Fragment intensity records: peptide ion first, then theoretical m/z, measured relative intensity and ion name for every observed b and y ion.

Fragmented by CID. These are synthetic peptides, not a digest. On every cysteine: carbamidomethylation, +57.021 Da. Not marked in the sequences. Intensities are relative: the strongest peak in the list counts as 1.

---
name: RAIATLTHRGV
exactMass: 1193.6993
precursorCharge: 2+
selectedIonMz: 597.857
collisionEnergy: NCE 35
mz: [175.108, 228.146, 257.161, 285.161, 331.209, 341.230, 364.227, 392.227, 412.267, 427.746, 432.756, 468.268, 484.288, 510.807, 513.314, 519.806, 569.315, 626.398, 682.399, 727.446, 783.447, 854.484, 864.505, 967.568, 1020.606, 1038.605, 1077.628]
int: [0.01, 0.01, 0.01, 0.01, 0.04, 0.06, 0.01, 0.03, 0.04, 0.03, 0.08, 0.10, 0.05, 1.00, 0.07, 0.06, 0.16, 0.10, 0.09, 0.31, 0.11, 0.15, 0.25, 0.18, 0.01, 0.33, 0.01]
ann: ["y2+", "b2+", "b5++", "y5++", "y3+", "b3+", "b7++", "y7++", "b4+", "y8++", "b8++", "y4+", "y9++", "b9++", "b5+", "y10++", "y5+", "b6+", "y6+", "b7+", "y7+", "y8+", "b8+", "y9+", "b9+", "y10+", "b10+"]

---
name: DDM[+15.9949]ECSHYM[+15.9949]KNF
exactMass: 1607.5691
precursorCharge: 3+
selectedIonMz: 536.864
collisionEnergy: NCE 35
mz: [166.086, 231.061, 278.133, 280.129, 378.097, 408.224, 446.134, 507.139, 527.666, 551.726, 555.260, 601.183, 616.247, 665.231, 667.170, 689.765, 718.323, 722.252, 747.278, 754.202, 855.382, 891.261, 942.414, 1054.324, 1102.444, 1201.359, 1231.487, 1329.454]
int: [0.02, 0.09, 0.01, 0.03, 0.10, 0.02, 0.02, 0.06, 0.05, 0.26, 0.02, 0.01, 0.89, 0.04, 0.03, 1.00, 0.04, 0.10, 0.02, 0.01, 0.01, 0.01, 0.01, 0.01, 0.01, 0.01, 0.01, 0.01]
ann: ["y1+", "b2+", "y4++", "y2+", "b3+", "y3+", "b7++", "b4+", "b8++", "y8++", "y4+", "b9++", "y9++", "b10++", "b5+", "y10++", "y5+", "b11++", "y11++", "b6+", "y6+", "b7+", "y7+", "b8+", "y8+", "b9+", "y9+", "b10+"]

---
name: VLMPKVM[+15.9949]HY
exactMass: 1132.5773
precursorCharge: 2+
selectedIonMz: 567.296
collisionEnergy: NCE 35
mz: [182.081, 213.160, 283.126, 285.178, 319.140, 344.200, 347.173, 395.699, 408.230, 441.253, 461.220, 466.175, 476.759, 517.762, 668.416, 693.339, 790.392, 815.452, 921.432, 952.511, 1034.516]
int: [0.11, 0.25, 0.02, 0.01, 0.06, 0.09, 0.05, 0.19, 0.02, 0.04, 0.79, 0.03, 0.64, 0.19, 0.04, 0.05, 1.00, 0.05, 0.19, 0.13, 0.01]
ann: ["y1+", "b2+", "y4++", "b5++", "y2+", "b3+", "y5++", "y6++", "b7++", "b4+", "y7++", "y3+", "b8++", "y8++", "b6+", "y5+", "y6+", "b7+", "y7+", "b8+", "y8+"]

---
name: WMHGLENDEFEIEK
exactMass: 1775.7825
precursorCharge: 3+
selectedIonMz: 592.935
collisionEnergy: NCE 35
mz: [195.123, 228.097, 276.155, 313.149, 318.127, 333.179, 377.671, 389.239, 397.700, 434.692, 455.186, 455.214, 492.206, 512.207, 512.235, 518.282, 556.727, 576.756, 625.292, 630.261, 633.298, 665.350, 694.782, 730.339, 751.324, 754.334, 794.393, 815.846, 868.377, 909.420, 983.404, 1023.463, 1112.447, 1152.505, 1259.515, 1322.611, 1388.558, 1501.642]
int: [0.01, 0.01, 0.07, 0.01, 0.01, 0.06, 0.06, 0.16, 0.01, 0.10, 0.09, 0.09, 0.56, 0.24, 0.24, 0.30, 0.47, 0.05, 0.08, 0.05, 0.01, 1.00, 0.07, 0.06, 0.05, 0.18, 0.33, 0.12, 0.08, 0.21, 0.06, 0.07, 0.04, 0.01, 0.01, 0.01, 0.01, 0.01]
ann: ["y3++", "b3++", "y2+", "b5++", "b2+", "y5++", "b6++", "y3+", "y6++", "b7++", "b3+", "y7++", "b8++", "b4+", "y8++", "y4+", "b9++", "y9++", "b5+", "b10++", "y10++", "y5+", "b11++", "y12++", "b12++", "b6+", "y6+", "b13++", "b7+", "y7+", "b8+", "y8+", "b9+", "y9+", "b10+", "y11+", "b11+", "b12+"]

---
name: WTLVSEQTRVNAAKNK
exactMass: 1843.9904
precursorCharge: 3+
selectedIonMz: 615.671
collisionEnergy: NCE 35
mz: [195.129, 230.648, 261.156, 266.166, 288.134, 323.188, 372.722, 389.251, 401.218, 450.772, 460.288, 500.287, 501.296, 531.325, 551.288, 565.325, 587.319, 600.822, 629.847, 645.368, 657.844, 673.363, 693.362, 716.361, 722.897, 728.881, 744.436, 779.439, 792.928, 829.963, 844.420, 849.950, 900.537, 945.468, 1001.585, 1101.569, 1129.644, 1200.637, 1456.754]
int: [0.01, 0.01, 0.02, 0.01, 0.05, 0.01, 0.01, 0.01, 0.02, 0.03, 0.01, 0.03, 0.07, 0.02, 0.03, 0.09, 0.05, 0.04, 0.04, 0.03, 0.01, 0.28, 0.01, 0.01, 0.46, 0.02, 0.03, 1.00, 0.01, 0.22, 0.01, 0.05, 0.01, 0.01, 0.01, 0.01, 0.01, 0.01, 0.01]
ann: ["y3++", "y4++", "y2+", "y5++", "b2+", "y6++", "y7++", "y3+", "b3+", "y8++", "y4+", "b4+", "y9++", "y5+", "b9++", "y10++", "b5+", "b10++", "y11++", "y6+", "b11++", "y12++", "b12++", "b6+", "y13++", "b13++", "y7+", "y14++", "b14++", "y15++", "b7+", "b15++", "y8+", "b8+", "y9+", "b9+", "y10+", "b10+", "b13+"]

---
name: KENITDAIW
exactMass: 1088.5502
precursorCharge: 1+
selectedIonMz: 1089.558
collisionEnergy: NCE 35
mz: [318.181, 372.188, 389.218, 485.272, 504.245, 586.320, 605.293, 701.346, 718.377, 772.384, 832.420, 885.468, 961.463]
int: [0.01, 0.01, 0.01, 0.05, 0.01, 0.03, 0.01, 0.22, 0.01, 0.18, 0.01, 1.00, 0.01]
ann: ["y2+", "b3+", "y3+", "b4+", "y4+", "b5+", "y5+", "b6+", "y6+", "b7+", "y7+", "b8+", "y8+"]